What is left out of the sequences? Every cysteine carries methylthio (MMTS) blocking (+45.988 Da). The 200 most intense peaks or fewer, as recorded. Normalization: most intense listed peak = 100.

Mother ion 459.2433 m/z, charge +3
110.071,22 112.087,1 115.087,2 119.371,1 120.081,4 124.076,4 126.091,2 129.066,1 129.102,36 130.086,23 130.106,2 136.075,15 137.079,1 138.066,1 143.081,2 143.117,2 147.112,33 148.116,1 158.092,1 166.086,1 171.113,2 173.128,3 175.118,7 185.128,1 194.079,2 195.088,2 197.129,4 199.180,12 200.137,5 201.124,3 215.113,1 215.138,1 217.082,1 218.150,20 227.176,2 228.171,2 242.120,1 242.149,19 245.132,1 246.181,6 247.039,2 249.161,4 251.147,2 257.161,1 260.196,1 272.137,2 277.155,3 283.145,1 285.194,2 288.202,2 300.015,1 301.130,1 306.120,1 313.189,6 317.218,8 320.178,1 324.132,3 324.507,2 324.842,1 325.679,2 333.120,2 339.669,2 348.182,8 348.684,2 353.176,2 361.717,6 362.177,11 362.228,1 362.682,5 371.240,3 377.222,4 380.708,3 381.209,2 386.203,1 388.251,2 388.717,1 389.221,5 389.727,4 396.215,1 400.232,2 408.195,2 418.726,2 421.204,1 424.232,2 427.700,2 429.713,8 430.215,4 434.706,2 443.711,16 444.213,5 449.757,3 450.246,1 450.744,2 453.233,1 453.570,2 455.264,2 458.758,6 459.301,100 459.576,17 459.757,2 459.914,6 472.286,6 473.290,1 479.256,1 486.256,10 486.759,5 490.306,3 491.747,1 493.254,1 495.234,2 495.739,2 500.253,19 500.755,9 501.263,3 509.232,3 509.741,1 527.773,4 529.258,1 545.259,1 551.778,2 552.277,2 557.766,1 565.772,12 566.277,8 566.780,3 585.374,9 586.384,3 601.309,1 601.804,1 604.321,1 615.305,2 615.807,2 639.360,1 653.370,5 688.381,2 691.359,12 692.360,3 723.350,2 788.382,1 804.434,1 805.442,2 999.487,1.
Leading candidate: RDKEGHYIMVK (99%)
Mods: none
Chemical formula: C60H98N18O17S
Monoisotopic mass: 1374.7078 Da
Mass error: +0.2 ppm
Share of listed intensity explained: 38%
Cleavages seen: 8 of 10
Protein match: LINE-1 retrotransposable element ORF2 protein (O00370)
Position in protein: 91-101
Species: Homo sapiens
Neutral mass: 1374.708 Da
Order not fixed by the main ion series: R1-D2, G5-H6
Fragment annotation: 147.112 [y1], 246.181 [y2], 377.222 [y3], 490.306 [y4], 653.370 [y5], 424.232 [y7²⁺], 272.137 [b2], 400.232 [b3], 723.350 [b6], 362.177 [b6²⁺], 443.711 [b7²⁺], 999.487 [b8], 500.253 [b8²⁺], 565.772 [b9²⁺], 615.305 [b10²⁺], 129.102 [y1-H2O], 130.086 [y1-NH3], 228.171 [y2-H2O], 601.309 [y10-H2O²⁺], 353.176 [b6-H2O²⁺], 434.706 [b7-H2O²⁺], 491.747 [b8-NH3²⁺], 453.233 [precursor-H2O³⁺], 453.570 [precursor-NH3³⁺], 306.120 [internal EGH-H2O], 324.132 [internal EGH], 408.195 [internal YIM], 110.071 [immonium H], 112.087 [immonium R-NH3], 136.075 [immonium Y], 130.106 [y1-H2O+i], 137.079 [immonium Y+i], 148.116 [y1+i], 362.682 [b6²⁺+i], 444.213 [b7²⁺+i], 500.755 [b8²⁺+i], 566.277 [b9²⁺+i], 566.780 [b9²⁺+2i], 615.807 [b10²⁺+i]

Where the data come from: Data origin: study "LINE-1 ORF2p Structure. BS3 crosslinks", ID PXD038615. The sample is from Homo sapiens. Purified recombinant human LINE-1 ORF2p was cross-linked with the reagent BS3 to obtain distance restraints for structural modelling. Full-length ORF2p was cross-linked at different BS3 amounts or times. Sample details: material: purified full-length ORF2p protein; treatment: BS3 cross-linker. Cleaved with trypsin. Spectra were acquired by HCD fragmentation; the instrument was Orbitrap Exploris 480.